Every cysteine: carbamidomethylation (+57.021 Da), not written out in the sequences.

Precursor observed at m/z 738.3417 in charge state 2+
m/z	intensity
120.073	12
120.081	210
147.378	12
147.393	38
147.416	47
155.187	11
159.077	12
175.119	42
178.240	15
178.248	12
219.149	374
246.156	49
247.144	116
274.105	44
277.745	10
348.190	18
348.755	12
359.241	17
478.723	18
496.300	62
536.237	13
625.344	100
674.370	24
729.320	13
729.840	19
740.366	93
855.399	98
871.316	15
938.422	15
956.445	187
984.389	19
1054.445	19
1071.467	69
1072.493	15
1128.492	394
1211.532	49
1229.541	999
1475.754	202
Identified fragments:
175.119,y1 +R
246.156,y2 +A
359.241,y3 +L
496.300,y4 +H
625.344,y5 +E
740.366,y6 +D
855.399,y7 +D
956.445,y8 +T
478.723,y8 2+
1071.467,y9 +D
536.237,y9 2+
1128.492,y10 +G
1229.541,y11 +T
247.144,b2 +FV
348.190,b3 +T
938.422,y8-H2O
1054.445,y9-NH3
1211.532,y11-H2O
219.149,a2
729.840,p-NH3 2+
159.077,internal TG
274.105,internal TGD
120.081,F immonium
Rank 1: FVTGDTDDEHLAR (prob. 0.99)
Mods: none
Elemental formula: C62H94N18O24
Calculated monoisotopic mass: 1474.6688 Da
Explained intensity: 87%
Cleavages seen: 11 of 12
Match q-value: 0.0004
From protein: glutamate synthase (NADH) (LOC113502498, A0A7E5WIC2)
Organism: Trichoplusia ni

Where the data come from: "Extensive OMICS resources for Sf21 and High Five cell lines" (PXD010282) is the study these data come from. The study's record names Spodoptera frugiperda and Trichoplusia ni. Conditions of this sample: strain: High Five; material: cells; extract: tryptic peptides, high pH reversed-phase prefractionated; method: MaxQuant Andromeda peak list, HCD FTMS. Proteolysis: trypsin. Note that fragments of known charge are reported as if singly charged.